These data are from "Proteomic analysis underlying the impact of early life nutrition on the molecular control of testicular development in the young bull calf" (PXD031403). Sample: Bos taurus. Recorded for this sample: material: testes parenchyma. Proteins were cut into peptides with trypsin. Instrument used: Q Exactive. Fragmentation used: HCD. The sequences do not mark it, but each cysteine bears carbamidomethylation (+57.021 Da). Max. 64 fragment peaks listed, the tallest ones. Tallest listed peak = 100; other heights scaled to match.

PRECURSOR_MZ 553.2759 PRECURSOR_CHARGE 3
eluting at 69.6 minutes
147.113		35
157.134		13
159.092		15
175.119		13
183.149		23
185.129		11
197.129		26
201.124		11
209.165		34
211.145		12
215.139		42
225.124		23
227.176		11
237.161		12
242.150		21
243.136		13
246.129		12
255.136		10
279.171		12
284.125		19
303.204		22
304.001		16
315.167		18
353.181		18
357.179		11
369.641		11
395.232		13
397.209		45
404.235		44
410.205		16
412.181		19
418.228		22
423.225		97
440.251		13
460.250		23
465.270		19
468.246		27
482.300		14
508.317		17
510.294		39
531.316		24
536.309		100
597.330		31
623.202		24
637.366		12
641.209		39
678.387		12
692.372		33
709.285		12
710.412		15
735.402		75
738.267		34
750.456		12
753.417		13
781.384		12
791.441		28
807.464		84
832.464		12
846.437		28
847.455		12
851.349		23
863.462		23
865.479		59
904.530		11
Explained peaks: 147.113 y1 +K, 397.209 y3 +SY, 510.294 y4 +L, 597.330 y5 +S, 710.412 y6 +L, 807.464 y7 +P, 404.235 y7++, 641.209 b6, 738.267 b7 +P, 369.641 b7++, 851.349 b8 +L, 395.232 y7-H2O++, 623.202 b6-H2O, 423.225 internal-DPLP, 508.317 internal-PLPLS
Best match: SDGHEDPLPLSLSYK (confidence 99%)
Mods: none
Bonds covered: 8 of 14
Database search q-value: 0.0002
Source protein: Diphosphomevalonate decarboxylase (MVD, Q0P570)
Taxon: Bos taurus
Residues whose order the peaks leave open: S1-D6, S13-Y14
Probable co-eluting peptide: LQDLYSIVR/2 at m/z 553.81, with 175.119 y1, 242.150 b2, 357.179 b3, 637.366 y5, 750.456 y6, 865.479 y7